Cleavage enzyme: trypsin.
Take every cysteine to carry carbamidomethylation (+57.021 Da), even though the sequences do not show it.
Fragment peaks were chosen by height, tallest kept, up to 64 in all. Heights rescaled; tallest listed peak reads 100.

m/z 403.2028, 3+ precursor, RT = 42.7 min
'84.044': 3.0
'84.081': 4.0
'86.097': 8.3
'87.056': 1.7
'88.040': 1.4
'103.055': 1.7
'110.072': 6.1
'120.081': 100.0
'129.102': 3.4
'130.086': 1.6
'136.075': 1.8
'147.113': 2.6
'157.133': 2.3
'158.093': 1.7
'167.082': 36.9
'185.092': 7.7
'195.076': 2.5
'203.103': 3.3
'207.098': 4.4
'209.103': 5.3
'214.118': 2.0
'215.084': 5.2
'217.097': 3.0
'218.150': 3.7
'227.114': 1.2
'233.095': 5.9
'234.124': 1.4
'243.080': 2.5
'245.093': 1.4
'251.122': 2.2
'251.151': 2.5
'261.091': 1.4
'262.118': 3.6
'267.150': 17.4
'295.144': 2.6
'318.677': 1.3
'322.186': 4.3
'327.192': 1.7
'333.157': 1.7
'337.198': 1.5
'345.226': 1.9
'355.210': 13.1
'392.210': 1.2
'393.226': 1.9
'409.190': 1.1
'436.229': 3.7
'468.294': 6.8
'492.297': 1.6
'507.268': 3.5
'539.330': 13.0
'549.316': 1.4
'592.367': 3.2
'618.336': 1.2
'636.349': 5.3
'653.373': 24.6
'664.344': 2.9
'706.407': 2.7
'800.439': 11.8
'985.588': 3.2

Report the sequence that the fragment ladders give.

Precursor neutral mass is 1206.587 Da (m/z 403.2028, charge state 3+).

y-ion ladder, read starting at the C-terminus, from H2O plus a proton (19.018):
y1 147.113: +128.095 = K
y2 218.150: +71.037 = A
y3 355.210: +137.060 = H
y4 468.294: +113.084 = L/I
y5 539.330: +71.036 = A
y6 653.373: +114.043 = N
y7 800.439: +147.066 = F
Last y ion to whole peptide (MH+): 407.15 = residues not identified by this step

What the steps support is [407.15 Da]FNALHAK; they leave the rest open. Read L as L or I.

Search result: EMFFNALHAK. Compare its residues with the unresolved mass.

407.15 = EMF (calculated 407.151)
Calculated mass 1206.586 Da; observed 1206.587 Da.

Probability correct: 99%
What each peak is:
mz,ion
84.044,immonium E-18
84.081,immonium K-17
86.097,immonium L/I
87.056,immonium N
110.072,immonium H
120.081,immonium F
129.102,y1-18
130.086,y1-17
147.113,y1
209.103,HA internal
218.150,y2
233.095,a2
234.124,FN-28 internal
243.080,b2-18
251.151,LH internal
261.091,b2
262.118,FN internal
267.150,FF-28 internal
295.144,FF internal
318.677,y6-17(2+)
322.186,ALH internal
327.192,y6(2+)
333.157,FNA internal
337.198,y3-18
355.210,y3
392.210,y7-17(2+)
393.226,ALHA internal
409.190,FFN internal
436.229,NALH internal
468.294,y4
539.330,y5
636.349,y6-17
653.373,y6
800.439,y7